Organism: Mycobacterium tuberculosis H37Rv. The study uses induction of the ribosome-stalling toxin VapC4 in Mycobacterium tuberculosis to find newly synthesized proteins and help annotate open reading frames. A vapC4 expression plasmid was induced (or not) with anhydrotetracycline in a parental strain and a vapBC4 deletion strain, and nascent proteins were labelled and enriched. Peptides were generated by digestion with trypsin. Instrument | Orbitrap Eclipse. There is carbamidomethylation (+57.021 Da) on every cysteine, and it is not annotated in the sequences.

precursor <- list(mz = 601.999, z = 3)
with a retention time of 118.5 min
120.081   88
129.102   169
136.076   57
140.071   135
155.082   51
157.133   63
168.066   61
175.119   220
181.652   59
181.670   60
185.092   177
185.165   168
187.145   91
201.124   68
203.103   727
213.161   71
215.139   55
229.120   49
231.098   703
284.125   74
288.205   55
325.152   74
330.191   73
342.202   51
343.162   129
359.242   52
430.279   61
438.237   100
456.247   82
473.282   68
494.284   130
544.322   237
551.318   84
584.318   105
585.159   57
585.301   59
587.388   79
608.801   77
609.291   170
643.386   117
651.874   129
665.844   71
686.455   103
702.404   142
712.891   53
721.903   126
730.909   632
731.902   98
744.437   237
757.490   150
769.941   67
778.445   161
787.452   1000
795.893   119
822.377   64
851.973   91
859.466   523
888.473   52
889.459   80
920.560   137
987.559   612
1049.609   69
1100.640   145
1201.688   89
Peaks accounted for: [(787.45, "y15^2+"), (203.10, "a2"), (231.10, "b2"), (730.91, "y14^2+"), (987.56, "y9"), (859.47, "y8"), (544.32, "y5"), (744.44, "y7"), (175.12, "y1"), (778.45, "y15-H2O^2+"), (1100.64, "y10"), (702.40, "y13^2+"), (494.28, "y9^2+"), (651.87, "y12^2+"), (721.90, "y14-H2O^2+"), (643.39, "y6"), (187.15, "int(TI-CO)"), (851.97, "y16^2+"), (1201.69, "y11"), (201.12, "int(TV)"), (430.28, "y4"), (288.21, "y2"), (215.14, "int(TI)"), (359.24, "y3")]
Proposed sequence: TELGTTTIKDTVNAALR - secure, 99%
PTMs: none
Formula: C76H134N22O28
Bond coverage: 16 of 16
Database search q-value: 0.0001
Measured neutral mass: 1802.975 Da